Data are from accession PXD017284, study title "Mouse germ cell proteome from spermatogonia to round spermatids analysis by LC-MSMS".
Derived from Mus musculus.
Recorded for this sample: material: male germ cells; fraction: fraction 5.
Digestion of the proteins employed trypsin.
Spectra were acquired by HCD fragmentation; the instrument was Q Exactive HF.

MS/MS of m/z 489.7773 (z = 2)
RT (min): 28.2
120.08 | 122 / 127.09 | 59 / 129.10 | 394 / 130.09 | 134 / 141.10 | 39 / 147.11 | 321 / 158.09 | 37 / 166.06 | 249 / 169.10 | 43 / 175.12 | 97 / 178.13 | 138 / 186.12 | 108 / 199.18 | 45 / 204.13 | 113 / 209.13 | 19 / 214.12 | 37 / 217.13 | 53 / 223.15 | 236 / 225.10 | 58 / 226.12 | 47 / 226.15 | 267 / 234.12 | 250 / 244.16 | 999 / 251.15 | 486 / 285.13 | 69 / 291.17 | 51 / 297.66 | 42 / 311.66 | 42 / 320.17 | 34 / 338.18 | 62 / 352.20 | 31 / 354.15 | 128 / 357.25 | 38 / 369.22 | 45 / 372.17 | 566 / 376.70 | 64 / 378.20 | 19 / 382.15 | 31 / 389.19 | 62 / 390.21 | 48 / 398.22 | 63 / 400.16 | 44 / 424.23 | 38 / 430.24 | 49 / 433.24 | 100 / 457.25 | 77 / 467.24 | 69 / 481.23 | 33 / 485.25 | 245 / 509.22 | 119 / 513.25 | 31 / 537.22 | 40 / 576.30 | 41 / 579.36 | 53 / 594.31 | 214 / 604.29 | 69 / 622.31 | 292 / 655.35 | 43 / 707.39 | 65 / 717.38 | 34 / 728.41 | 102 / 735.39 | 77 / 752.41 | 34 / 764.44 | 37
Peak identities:
immonium F	120.08
y1-H2O	129.10
y1-NH3	130.09
y1	147.11
a2	223.15
internal HS	225.10
y2-H2O	226.15
b4-H2O++	234.12
y2	244.16
b2	251.15
internal FH	285.13
b5++	311.66
b3-H2O	320.17
b3	338.18
internal HSF-H2O	354.15
y3	357.25
internal HSF	372.17
internal FHI	398.22
y7-H2O++	424.23
y7++	433.24
a4	457.25
b4-H2O	467.24
b4	485.25
internal HSFH	509.22
a5	594.31
b5-H2O	604.29
b5	622.31
a6	707.39
b6-H2O	717.38
y6	728.41
b6	735.39
ID: LHSFHIPK
Reliability: 99%
Formula: C47H71N13O10 | Theoretical neutral mass: 977.5447 Da | Precursor mass error: -4.7 ppm | Backbone bonds with an ion: 7 of 7 | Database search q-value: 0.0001 | Protein: Tyrosine-protein kinase BAZ1B (Baz1b, Q9Z277) | Location: 380-387 | Neutral mass: 977.540 Da | Order taken from the database: none